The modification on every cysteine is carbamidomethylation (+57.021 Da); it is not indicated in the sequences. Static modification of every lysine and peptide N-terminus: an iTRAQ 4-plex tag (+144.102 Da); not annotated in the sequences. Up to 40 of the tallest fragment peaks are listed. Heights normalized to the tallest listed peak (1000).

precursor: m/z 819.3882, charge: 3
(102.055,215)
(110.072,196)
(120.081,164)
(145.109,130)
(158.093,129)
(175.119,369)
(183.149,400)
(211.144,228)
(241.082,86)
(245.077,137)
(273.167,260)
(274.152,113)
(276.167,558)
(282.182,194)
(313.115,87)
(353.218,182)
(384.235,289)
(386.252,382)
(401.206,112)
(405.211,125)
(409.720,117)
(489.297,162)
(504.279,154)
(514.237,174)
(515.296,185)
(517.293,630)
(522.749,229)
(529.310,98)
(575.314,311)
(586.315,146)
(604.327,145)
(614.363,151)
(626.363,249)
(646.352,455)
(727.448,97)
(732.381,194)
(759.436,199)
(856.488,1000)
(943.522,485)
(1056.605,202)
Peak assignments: immonium E at 102.055; intact tag at 145.109; y(1)-NH3+ at 158.093; y(1)+ at 175.119; internal PL-CO at 183.149; internal PL at 211.144; internal DE at 245.077; b(1)+ at 273.167; y(2)+ at 276.167; internal PLA at 282.182; internal PLAA at 353.218; b(2)+ at 386.252; internal AVET at 401.206; y(3)+ at 405.211; a(3)+ at 489.297; y(4)+ at 504.279; b(3)+ at 517.293; y(5)+ at 575.314; b(4)-H2O+ at 586.315; b(4)+ at 604.327; y(6)+ at 646.352; b(5)+ at 732.381; y(7)+ at 759.436; y(8)+ at 856.488; y(9)+ at 943.522; y(10)+ at 1056.605
Peptide call: QLMSQS[Phospho]QDEELSPLAAVETR, probability 98%
Calculated mass: 2455.1424 Da | Error: +0.2 ppm | Explained intensity: 77% | Cleavages seen: 15 of 19 | Precursor neutral mass: 2455.143 Da | Residues whose order the peaks leave open: S6-E10

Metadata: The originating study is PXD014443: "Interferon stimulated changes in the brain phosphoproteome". Species sampled: Mus musculus. Proteolytic enzyme: trypsin. What were the spectra measured on? Q Exactive.